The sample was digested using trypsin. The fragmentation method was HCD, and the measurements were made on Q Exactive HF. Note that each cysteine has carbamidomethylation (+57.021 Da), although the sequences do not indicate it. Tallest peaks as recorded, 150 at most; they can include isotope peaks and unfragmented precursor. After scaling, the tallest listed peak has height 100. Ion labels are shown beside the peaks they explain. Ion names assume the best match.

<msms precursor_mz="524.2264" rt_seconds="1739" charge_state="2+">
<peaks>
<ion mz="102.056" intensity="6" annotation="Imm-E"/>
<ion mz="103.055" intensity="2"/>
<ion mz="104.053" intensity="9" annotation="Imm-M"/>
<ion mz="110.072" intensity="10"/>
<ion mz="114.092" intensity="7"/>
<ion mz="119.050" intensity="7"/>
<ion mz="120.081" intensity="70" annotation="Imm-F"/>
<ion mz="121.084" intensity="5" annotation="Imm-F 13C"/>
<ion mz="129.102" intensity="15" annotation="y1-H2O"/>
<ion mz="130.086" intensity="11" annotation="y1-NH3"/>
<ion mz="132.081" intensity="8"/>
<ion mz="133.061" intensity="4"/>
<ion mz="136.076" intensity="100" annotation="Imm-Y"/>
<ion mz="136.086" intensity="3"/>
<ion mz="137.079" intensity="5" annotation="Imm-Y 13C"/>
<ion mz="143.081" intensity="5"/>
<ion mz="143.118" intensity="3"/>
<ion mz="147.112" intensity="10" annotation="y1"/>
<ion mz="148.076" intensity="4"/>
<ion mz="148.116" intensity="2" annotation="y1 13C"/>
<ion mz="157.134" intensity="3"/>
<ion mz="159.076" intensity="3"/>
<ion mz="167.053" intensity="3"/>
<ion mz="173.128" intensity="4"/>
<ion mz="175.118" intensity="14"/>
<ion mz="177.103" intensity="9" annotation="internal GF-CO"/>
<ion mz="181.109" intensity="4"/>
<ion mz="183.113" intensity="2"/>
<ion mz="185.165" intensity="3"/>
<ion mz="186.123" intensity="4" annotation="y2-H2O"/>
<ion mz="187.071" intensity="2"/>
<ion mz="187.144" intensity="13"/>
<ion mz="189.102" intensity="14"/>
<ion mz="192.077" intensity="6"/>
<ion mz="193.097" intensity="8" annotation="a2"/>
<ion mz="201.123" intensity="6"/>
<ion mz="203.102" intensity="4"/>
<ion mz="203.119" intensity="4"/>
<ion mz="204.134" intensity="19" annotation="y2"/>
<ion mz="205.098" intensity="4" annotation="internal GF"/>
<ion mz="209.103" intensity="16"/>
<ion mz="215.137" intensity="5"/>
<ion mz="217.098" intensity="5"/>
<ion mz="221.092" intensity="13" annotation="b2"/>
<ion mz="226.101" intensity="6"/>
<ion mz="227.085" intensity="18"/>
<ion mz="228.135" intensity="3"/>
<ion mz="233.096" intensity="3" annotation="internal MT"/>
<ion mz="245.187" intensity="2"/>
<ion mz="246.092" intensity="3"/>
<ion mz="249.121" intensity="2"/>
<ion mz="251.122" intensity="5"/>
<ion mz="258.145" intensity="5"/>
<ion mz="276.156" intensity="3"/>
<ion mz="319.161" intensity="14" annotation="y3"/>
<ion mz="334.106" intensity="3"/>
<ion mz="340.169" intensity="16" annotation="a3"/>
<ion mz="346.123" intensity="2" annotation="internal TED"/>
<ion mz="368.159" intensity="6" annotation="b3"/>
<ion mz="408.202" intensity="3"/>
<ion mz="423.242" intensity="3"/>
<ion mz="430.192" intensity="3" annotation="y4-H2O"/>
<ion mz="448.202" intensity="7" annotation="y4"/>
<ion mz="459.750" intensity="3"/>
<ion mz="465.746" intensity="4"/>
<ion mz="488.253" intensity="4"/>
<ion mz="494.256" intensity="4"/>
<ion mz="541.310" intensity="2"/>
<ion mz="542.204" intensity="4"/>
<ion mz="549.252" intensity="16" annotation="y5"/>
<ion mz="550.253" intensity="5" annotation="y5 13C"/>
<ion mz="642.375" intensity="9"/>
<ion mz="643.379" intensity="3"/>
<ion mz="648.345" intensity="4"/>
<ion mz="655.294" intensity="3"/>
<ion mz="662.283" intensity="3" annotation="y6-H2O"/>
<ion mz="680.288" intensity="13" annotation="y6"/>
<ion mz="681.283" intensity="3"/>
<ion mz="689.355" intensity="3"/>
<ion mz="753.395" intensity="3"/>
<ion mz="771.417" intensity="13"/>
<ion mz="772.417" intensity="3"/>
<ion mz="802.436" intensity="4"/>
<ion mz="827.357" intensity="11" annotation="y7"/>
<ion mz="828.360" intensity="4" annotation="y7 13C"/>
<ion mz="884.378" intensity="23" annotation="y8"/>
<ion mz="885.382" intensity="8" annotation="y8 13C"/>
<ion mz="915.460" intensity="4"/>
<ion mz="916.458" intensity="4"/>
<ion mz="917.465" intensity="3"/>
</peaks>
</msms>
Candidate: YGFMTEDGK - 99%
Elemental formula: C46H66N10O16S
Precursor error: +0.3 ppm
Matched intensity: 59%
Cleavages seen: 8 of 8
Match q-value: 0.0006
Neutral mass: 1046.438 Da
Order not fixed by the main ion series: none